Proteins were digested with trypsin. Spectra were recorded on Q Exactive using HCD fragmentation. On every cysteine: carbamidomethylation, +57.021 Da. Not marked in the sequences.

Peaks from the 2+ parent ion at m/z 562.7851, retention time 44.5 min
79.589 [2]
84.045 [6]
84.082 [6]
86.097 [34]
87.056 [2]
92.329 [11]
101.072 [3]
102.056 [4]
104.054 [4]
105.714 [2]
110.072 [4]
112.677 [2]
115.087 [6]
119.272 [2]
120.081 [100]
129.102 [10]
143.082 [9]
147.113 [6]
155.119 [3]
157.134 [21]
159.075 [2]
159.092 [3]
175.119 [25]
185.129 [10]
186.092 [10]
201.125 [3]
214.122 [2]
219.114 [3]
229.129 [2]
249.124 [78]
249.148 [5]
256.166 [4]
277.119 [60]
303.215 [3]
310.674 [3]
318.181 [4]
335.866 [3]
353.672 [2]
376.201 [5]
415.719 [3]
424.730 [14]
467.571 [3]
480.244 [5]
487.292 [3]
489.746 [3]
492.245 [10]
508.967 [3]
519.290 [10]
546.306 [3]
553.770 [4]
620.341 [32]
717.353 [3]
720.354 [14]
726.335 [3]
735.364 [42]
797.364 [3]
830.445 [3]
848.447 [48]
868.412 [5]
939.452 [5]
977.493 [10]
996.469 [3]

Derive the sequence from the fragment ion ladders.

The precursor, m/z 562.7851 with charge state 2+, has neutral mass 1123.556 Da.

Stepping through the y ions from the C-terminus, beginning from water plus a proton (19.018):
y1 147.113: +128.095 = K
y2 303.215: +156.102 = R
y4 519.290: +216.075 = a mass that would fit D + T, or E + S
y5 620.341: +101.051 = T
y6 735.364: +115.023 = D
y7 848.447: +113.083 = L/I
y8 977.493: +129.046 = E
What remains between the final y ion and the whole peptide (MH+)? 147.07 = F

Reading, N- to C-terminus: FELDT[216.075]RK (unresolved stretches are given as masses). Any L could be I.

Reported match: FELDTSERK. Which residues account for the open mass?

SE weighs 216.075, for the gap of 216.075.
Its calculated mass is 1123.551 Da, and the precursor gives 1123.556.

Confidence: 0.99
Fragment ions:
ion	m/z
y1	147.113
y2	303.215
y4	519.290
y5	620.341
y5(2+)	310.674
y6	735.364
y7	848.447
y7(2+)	424.730
y8	977.493
b2	277.119
y1-18	129.102
y6-18	717.353
y7-18	830.445
y7-18(2+)	415.719
y8-18(2+)	480.244
a2	249.124
imm. E-18	84.045
imm. K-17	84.082
imm. L/I	86.097
imm. E	102.056
imm. F	120.081